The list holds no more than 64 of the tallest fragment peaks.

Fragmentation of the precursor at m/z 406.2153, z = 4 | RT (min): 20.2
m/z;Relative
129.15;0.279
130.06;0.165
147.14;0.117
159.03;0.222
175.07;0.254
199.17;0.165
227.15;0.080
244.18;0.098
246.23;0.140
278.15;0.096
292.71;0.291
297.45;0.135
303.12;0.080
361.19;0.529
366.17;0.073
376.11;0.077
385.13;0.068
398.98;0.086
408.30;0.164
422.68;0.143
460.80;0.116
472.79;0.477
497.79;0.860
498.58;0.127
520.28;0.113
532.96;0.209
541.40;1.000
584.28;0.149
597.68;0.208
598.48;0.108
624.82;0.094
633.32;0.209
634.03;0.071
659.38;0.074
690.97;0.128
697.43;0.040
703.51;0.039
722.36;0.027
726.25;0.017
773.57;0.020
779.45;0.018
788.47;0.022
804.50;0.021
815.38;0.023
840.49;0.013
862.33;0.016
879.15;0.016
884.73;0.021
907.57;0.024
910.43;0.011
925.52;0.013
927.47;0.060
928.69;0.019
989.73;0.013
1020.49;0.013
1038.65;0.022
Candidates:
1. LQDALHERDQLQR - near certain
Chemical formula: C67H112N24O23
Calculated monoisotopic mass: 1620.8332 Da
Precursor mass error: -0.7 ppm
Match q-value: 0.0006
Protein match: Liprin-alpha 4 (Ppfia4, B8QI36)
Assignments: 175.07 = y(1)+ | 303.12 = y(2)+ | 659.38 = y(5)+ | 815.38 = y(6)+ | 408.30 = y(6)++ | 472.79 = y(7)++ | 361.19 = y(8)+++ | 597.68 = y(9)++ | 633.32 = y(10)++ | 422.68 = y(10)+++ | 690.97 = y(11)++ | 927.47 = y(7)-NH3+ | 497.79 = y(12)-H2O+++ | 541.40 = y(8)++ or b(5)+

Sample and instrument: The sample analysed here came from Mus musculus. Experimental condition: strain: Swiss; material: brain synaptic membrane fraction; time: postnatal day 15. Cleaved with trypsin. MS/MS on Orbitrap Fusion, fragmentation by HCD. Fragment masses are of low resolution, good to about 0.5 m/z.